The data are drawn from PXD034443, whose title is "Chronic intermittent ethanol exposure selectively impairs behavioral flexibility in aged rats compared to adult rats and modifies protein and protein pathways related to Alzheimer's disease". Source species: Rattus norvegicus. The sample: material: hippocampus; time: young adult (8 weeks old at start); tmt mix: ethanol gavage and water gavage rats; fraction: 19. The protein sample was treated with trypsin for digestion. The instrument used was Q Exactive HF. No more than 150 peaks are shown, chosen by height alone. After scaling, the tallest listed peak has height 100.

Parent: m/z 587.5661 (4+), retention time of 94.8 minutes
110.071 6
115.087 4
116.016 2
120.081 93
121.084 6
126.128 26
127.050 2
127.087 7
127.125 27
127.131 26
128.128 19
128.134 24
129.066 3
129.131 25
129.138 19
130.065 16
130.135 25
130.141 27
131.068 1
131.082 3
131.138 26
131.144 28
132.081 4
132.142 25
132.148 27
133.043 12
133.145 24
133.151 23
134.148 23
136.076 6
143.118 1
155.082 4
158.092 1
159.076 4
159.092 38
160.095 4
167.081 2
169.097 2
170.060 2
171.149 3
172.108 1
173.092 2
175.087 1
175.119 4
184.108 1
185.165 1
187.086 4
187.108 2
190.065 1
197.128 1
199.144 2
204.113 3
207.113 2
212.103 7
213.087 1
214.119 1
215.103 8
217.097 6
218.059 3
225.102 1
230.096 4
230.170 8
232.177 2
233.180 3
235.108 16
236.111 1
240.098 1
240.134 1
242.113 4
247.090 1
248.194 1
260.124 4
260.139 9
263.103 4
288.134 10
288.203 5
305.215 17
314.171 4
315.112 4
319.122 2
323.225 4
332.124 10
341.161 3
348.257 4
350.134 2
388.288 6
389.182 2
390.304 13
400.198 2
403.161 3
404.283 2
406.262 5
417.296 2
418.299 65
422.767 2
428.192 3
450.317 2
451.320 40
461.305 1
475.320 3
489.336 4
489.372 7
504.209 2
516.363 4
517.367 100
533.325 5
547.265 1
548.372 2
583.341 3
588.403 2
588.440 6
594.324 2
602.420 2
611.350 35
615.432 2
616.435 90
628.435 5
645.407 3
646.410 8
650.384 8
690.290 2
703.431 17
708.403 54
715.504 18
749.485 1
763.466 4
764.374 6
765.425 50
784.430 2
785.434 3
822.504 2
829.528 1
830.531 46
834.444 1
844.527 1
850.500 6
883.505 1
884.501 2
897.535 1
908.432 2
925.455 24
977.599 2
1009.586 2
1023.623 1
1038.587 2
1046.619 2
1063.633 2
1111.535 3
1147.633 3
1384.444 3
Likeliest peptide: [+304.2071]-LVVVDFSATWC[+57.0215]GPC[+57.0215]K[+304.2071] [99%]
Chemical formula: C94[13C]14H169N21[15N]4O28S2
Calculated monoisotopic mass: 2346.2361 Da
Explained intensity: 82%
Bond coverage: 12 of 14
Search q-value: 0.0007
Measured neutral mass: 2346.235 Da
Ion assignments: imm. F = 120.081 | imm. F 13C = 121.084 | tag reporter = 126.128 | internal GP-28 = 127.087 | tag reporter = 127.125 | tag reporter = 127.131 | tag reporter = 128.128 | tag reporter = 128.134 | tag reporter = 129.131 | tag reporter = 129.138 | tag reporter = 130.135 | tag reporter = 130.141 | internal SA-28 = 131.082 | tag reporter = 131.138 | tag reporter = 131.144 | tag reporter = 132.142 | tag reporter = 132.148 | imm. C(cam) = 133.043 | tag reporter = 133.145 | tag reporter = 133.151 | tag reporter = 134.148 | internal GP = 155.082 | internal SA = 159.076 | imm. W = 159.092 | imm. W 13C = 160.095 | internal VV-28 = 171.149 | internal AT = 173.092 | internal VD-28 = 187.108 | internal C[+57.0215]G-28 = 190.065 | internal VV = 199.144 | internal FS-28 = 207.113 | internal VD = 215.103 | internal FS-18 = 217.097 | internal C[+57.0215]G = 218.059 | internal FS = 235.108 | internal FS 13C = 236.111 | internal SAT-18 = 242.113 | internal SAT = 260.124 | internal TW-28 = 260.139 | internal DF = 263.103 | internal TW = 288.134 | tag ion = 305.215 | internal VVD = 314.171 | internal C[+57.0215]GP = 315.112 | internal DFS-18 = 332.124 | internal DFS = 350.134 | a1 = 390.304 | b1 = 418.299 | y1 = 451.320 | a2 = 489.372 | b2 = 517.367 | y2-17 = 594.324 | y2 = 611.350 | b3 = 616.435 | y3 = 708.403 | b4 = 715.504 | y4 = 765.425 | b5 = 830.531 | y5-17 = 908.432 | y5 = 925.455 | b6 = 977.599 | b7-18 = 1046.619 | y6 = 1111.535